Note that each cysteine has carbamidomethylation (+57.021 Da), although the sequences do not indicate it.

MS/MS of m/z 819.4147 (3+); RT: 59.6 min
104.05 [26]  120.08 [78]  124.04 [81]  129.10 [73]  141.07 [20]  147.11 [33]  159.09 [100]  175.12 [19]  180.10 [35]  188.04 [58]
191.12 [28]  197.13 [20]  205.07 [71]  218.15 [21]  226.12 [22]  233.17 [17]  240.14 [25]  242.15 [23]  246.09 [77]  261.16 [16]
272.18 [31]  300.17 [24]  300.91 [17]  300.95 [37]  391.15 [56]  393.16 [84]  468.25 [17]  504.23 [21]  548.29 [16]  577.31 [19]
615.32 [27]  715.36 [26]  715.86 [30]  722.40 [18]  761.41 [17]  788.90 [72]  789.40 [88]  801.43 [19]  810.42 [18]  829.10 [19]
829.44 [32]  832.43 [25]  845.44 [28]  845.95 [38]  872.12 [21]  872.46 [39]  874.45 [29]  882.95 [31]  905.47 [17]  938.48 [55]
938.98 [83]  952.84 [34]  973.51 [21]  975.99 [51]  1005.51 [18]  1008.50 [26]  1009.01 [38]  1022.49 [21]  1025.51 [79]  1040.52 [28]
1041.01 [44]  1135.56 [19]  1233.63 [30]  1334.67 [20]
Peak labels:
- imm(M), 104.05
- imm(F), 120.08
- imm(W), 159.09
- y1, 175.12
- b2, 246.09
- b3, 393.16
- int. FIWT, 548.29
- y15²⁺, 832.43
- y16²⁺, 882.95
- y17²⁺, 975.99
- y11, 1233.63
- y12, 1334.67
Rank 1: MNFIWTTDLTSTTYHDALAVR
Est. probability: 90%
Chemical formula: C110H166N28O34S; Mass error: +15.5 ppm; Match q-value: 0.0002; Protein: GNAT family N-acetyltransferase (RAK27_07520, A0AAW9JPX6); Measured neutral mass: 2455.222 Da; Order not shown by the fragments: M1-N2, T7-L9, S11-V20

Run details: Recorded for this sample: material: bacterial cells; medium: meat simulation medium; time: exponential growth phase. Protease for the digest: trypsin. Instrument: Q Exactive HF-X; fragmentation: HCD.